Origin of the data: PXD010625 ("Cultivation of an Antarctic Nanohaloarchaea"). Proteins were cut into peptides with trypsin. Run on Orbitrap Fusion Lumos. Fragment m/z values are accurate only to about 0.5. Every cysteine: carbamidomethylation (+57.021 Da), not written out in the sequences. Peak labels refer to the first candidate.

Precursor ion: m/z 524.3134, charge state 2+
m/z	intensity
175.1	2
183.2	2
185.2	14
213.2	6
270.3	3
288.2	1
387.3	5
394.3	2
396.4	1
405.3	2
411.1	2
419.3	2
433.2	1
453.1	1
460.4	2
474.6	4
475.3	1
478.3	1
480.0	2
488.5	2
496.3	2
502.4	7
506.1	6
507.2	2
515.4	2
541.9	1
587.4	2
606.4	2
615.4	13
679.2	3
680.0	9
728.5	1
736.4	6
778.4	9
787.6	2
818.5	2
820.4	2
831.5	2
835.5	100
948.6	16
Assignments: y7 = 835.5, y8 = 948.6, a2 = 185.2, y5 = 615.4, y6 = 778.4, y4 = 502.4, b2 = 213.2, y3 = 387.3, p-H2O++ = 515.4, y2 = 288.2
Proposed peptides:
1) VLGYLDVLR, 99%
Modifications: none; Formula: C49H82N12O13; Calculated monoisotopic mass: 1046.6124 Da; Mass error: -0.2 ppm; Explained intensity: 71%